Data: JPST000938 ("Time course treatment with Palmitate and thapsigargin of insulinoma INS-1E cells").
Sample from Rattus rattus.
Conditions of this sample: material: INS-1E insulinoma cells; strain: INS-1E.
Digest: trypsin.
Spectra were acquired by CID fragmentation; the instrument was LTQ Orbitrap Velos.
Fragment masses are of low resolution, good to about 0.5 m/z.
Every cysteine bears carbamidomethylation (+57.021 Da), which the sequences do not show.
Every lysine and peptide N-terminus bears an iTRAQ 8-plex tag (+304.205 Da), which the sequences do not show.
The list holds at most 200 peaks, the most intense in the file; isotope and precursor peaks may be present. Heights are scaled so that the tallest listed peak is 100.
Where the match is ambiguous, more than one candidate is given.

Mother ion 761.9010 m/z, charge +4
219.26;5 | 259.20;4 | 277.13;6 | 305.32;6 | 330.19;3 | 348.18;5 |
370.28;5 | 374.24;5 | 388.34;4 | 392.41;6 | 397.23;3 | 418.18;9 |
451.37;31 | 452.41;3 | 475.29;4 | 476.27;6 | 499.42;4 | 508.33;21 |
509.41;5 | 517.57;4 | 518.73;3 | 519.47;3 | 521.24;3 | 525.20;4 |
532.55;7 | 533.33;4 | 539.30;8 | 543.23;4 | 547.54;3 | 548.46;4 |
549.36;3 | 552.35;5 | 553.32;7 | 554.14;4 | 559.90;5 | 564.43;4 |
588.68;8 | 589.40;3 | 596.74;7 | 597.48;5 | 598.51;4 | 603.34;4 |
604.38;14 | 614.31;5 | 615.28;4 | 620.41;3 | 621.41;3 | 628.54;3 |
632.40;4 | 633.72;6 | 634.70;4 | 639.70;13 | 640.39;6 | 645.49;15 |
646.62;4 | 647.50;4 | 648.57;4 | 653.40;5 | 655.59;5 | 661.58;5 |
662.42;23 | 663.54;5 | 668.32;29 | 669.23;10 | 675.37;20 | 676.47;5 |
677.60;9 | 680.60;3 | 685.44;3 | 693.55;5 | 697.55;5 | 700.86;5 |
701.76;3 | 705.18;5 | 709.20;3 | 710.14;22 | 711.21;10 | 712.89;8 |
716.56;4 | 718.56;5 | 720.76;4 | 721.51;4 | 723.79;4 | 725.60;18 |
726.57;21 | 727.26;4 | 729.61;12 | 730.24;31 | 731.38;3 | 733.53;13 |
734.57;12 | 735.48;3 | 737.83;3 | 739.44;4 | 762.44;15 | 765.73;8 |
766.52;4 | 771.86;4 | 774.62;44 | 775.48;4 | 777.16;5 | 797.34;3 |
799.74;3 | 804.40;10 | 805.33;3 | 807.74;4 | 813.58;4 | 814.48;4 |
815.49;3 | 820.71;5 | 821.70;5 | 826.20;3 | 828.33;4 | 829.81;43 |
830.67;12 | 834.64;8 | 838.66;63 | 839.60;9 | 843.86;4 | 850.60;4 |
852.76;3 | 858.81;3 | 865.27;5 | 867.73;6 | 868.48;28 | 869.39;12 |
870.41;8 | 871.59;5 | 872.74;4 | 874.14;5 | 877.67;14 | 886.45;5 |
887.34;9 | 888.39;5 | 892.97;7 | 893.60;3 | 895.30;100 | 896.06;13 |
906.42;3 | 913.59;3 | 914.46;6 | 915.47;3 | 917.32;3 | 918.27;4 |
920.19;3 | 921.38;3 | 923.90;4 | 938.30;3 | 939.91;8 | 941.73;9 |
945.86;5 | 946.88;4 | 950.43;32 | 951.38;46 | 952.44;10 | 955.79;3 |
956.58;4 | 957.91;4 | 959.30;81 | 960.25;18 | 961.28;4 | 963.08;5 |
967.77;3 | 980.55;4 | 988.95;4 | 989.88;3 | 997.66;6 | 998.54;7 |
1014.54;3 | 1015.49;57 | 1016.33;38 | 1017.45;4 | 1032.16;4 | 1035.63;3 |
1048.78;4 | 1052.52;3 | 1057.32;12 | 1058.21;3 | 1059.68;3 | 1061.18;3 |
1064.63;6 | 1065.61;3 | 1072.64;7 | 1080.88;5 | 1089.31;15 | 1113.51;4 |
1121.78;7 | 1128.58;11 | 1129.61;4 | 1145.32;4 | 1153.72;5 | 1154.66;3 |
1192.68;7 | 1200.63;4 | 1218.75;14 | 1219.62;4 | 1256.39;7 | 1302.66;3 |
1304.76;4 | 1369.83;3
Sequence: SM[Oxidation]EAEM[Oxidation]IQLQEELAAAERAKR
Confidence in the match: 0.99
Other contenders: n/a
Chemical formula: C113[13C]14H218N36[15N]2O43S2
Precursor error: -4.7 ppm
Intensity explained: 31%
Bonds covered: 12 of 20
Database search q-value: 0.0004
Source protein: Myosin-9 (Myh9, Q62812)
Precursor neutral mass: 3043.575 Da
Order taken from the database: S1-M2, L13-E17, R18-R21
Fragment matches: 834.64: y4+, 645.49: y9++, 710.14: y10++ +E, 774.62: y11++ +E, 838.66: y12++ +Q, 895.30: y13++ +L, 959.30: y14++ +Q, 677.60: y15+++ +I, 1089.31: y16++ +M[Oxidation], 726.57: y16+++, 539.30: b2+ +SM[Oxidation], 668.32: b3+ +E, 739.44: b4+ +A, 868.48: b5+ +E, 1128.58: b7+ +M[Oxidation]I, 1015.49: b6+ or y15++, 669.23: b3+ M+1, 869.39: b5+ M+1, 1129.61: b7+ M+1